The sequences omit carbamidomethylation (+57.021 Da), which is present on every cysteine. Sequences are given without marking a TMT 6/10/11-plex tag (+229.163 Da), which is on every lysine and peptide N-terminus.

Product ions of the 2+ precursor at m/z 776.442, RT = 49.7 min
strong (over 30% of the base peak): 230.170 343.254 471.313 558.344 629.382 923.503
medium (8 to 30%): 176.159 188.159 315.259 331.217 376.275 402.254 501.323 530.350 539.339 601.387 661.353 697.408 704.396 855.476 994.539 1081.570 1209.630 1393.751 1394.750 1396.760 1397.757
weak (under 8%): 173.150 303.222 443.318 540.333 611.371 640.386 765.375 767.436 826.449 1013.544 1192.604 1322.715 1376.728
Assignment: LQSAPEGTYK
Probability correct: 99%
Mods: only the fixed ones | Formula: C64[13C]8H116N14[15N]2O21 | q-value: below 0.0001
Interpreted peaks:
| m/z | ion |
|---|---|
| 230.170 | tag ion |
| 923.503 | y6 |
| 558.344 | b3 |
| 343.254 | b1 |
| 629.382 | b4 |
| 471.313 | b2 |
| 376.275 | y1 |
| 601.387 | a4 |
| 697.408 | y4 |
| 315.259 | a1 |
| 539.339 | y2 |
| 994.539 | y7 |
| 1081.570 | y8 |
| 530.350 | a3 |
| 1209.630 | y9 |
| 855.476 | b6 |
| 640.386 | y3 |
| 767.436 | precursor-H2O^2+ |
| 443.318 | a2 |
| 1192.604 | y9-NH3 |
| 1013.544 | b8 |
| 826.449 | y5 |
| 540.333 | b3-H2O |
| 611.371 | b4-H2O |

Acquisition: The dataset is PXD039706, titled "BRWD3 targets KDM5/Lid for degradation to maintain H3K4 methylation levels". The sample analysed here came from Drosophila melanogaster. Experimental condition: material: embryos; time: 18-24 h after egg laying; extract: anti-HA immunoprecipitation; mixed conditions: BRWD3-HA IP and Oregon-R control IP, 3 replicates each. Digested with trypsin. Recorded with HCD fragmentation (instrument: Orbitrap Fusion).